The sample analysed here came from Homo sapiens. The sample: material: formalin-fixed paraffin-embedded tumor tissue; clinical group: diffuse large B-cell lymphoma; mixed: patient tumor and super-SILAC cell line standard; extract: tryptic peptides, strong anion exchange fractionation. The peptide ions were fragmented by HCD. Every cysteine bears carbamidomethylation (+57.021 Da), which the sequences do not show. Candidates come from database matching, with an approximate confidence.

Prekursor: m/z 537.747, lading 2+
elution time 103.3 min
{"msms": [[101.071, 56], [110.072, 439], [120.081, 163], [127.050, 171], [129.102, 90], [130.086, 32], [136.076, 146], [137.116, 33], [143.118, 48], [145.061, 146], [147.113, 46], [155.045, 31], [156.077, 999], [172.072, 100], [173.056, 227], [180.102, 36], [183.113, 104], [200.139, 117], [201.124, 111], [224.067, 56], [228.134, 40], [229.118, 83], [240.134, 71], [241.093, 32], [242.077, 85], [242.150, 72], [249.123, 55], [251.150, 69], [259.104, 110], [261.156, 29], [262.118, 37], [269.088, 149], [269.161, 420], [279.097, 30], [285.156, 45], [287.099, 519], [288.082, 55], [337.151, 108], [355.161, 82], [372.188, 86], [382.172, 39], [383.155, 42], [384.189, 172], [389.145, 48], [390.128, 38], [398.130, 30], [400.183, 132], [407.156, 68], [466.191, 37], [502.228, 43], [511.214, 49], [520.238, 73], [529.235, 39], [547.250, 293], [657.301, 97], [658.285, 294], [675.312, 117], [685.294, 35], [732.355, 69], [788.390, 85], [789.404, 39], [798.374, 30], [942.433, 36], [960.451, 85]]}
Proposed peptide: N(deam)GNLQYDLH (0.75); alternatively NGN(deam)LQYDLH (0.25)
Taxon: Homo sapiens | Observed mass: 1073.479 Da
Fragment ions (first sequence): 156.077 -> y1 | 269.161 -> y2 | 384.189 -> y3 | 547.250 -> y4 | 675.312 -> y5 | 788.390 -> y6 | 173.056 -> b2 | 287.099 -> b3 | 400.183 -> b4 | 251.150 -> y2-H2O | 657.301 -> y5-H2O | 658.285 -> y5-NH3 | 942.433 -> y8-NH3 | 155.045 -> b2-H2O | 269.088 -> b3-H2O | 382.172 -> b4-H2O | 383.155 -> b4-NH3 | 511.214 -> b5-NH3 | 145.061 -> a2 | 259.104 -> a3 | 372.188 -> a4 | 529.235 -> precursor-NH3(2+) | 172.072 -> GN internal | 200.139 -> NL-CO internal | 201.124 -> DL-CO internal | 228.134 -> NL internal | 229.118 -> DL internal | 242.150 -> LQ internal | 279.097 -> YD internal | 285.156 -> GNL internal | 407.156 -> QYD internal | 520.238 -> LQYD internal | 101.071 -> Imm-Q | 110.072 -> Imm-H | 136.076 -> Imm-Y